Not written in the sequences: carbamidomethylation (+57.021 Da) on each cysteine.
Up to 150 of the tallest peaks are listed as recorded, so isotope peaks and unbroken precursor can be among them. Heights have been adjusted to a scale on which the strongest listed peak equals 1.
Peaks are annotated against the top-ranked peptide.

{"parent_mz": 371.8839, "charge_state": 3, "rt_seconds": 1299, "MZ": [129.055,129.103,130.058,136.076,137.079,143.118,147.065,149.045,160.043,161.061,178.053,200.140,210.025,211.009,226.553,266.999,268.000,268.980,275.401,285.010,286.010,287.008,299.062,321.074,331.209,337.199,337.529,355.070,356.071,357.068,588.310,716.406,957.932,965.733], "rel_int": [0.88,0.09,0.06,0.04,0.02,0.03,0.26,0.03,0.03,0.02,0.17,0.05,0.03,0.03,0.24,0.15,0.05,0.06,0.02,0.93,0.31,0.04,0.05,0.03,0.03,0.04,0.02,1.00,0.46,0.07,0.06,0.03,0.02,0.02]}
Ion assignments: 331.209 y(3) | 588.310 y(5) | 716.406 y(6) | 200.140 a(2)
Rank 1: NLGLKEQGVR
Estimated probability: 90%
Also possible: nothing close
Calculated monoisotopic mass: 1112.6302 Da
Bonds covered: 3 of 9
Stretches of unproven order: N1-L4, E6-Q7, G8-R10

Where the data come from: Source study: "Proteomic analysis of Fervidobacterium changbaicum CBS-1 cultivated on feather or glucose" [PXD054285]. Organism of origin: Fervidobacterium changbaicum. Recorded for this sample: strain: CBS-1; genome: CP026721. The proteins had been digested by trypsin. Acquired on Orbitrap Exploris 480.